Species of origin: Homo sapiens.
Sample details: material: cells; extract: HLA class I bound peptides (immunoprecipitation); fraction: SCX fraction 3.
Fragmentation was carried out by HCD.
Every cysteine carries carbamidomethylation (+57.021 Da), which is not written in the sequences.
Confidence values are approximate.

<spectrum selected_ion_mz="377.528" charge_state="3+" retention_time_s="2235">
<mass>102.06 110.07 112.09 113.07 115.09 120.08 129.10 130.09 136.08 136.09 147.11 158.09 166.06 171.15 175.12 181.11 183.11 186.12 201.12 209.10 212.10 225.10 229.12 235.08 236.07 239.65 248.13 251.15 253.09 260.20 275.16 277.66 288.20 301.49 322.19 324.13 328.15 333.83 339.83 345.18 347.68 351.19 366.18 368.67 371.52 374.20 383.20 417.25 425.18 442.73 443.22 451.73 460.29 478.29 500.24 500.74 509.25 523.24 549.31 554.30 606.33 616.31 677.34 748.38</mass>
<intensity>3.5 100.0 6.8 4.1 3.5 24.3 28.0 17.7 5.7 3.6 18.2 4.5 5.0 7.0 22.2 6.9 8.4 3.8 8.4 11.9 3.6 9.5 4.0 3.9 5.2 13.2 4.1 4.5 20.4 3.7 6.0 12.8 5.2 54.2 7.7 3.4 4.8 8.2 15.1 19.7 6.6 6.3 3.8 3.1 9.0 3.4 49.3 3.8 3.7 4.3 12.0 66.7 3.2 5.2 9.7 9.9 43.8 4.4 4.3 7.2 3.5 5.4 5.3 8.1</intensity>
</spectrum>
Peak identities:
y(1) 175.12
y(2) 322.19
y(3) 478.29
y(3)(2+) 239.65
y(5)(2+) 347.68
y(6)(2+) 383.20
y(7)(2+) 451.73
y(7)(3+) 301.49
y(8)(2+) 509.25
y(8)(3+) 339.83
b(2) 229.12
b(3) 366.18
y(1)-17 158.09
y(5)-17 677.34
y(6)-17 748.38
y(6)-18(2+) 374.20
y(7)-18(2+) 442.73
y(7)-17(2+) 443.22
y(8)-18(2+) 500.24
y(8)-17(2+) 500.74
a(2) 201.12
precursor-18(3+) 371.52
internal-HA-28 181.11
internal-HA 209.10
internal-DH-28 225.10
internal-DH 253.09
internal-DHA 324.13
internal-DHAT 425.18
Imm-H 110.07
Imm-R-17 112.09
Imm-F 120.08
Candidate sequences:
#1 LDHATDRFR - 99%
Modifications: none; Molecular formula: C48H75N17O15; Calculated monoisotopic mass: 1129.5629 Da; Explained intensity: 71%; Cleavages seen: 7 of 8; Protein: Dystonin (DST, Q03001); Precursor neutral mass: 1129.562 Da; Order not shown by the fragments: T5-D6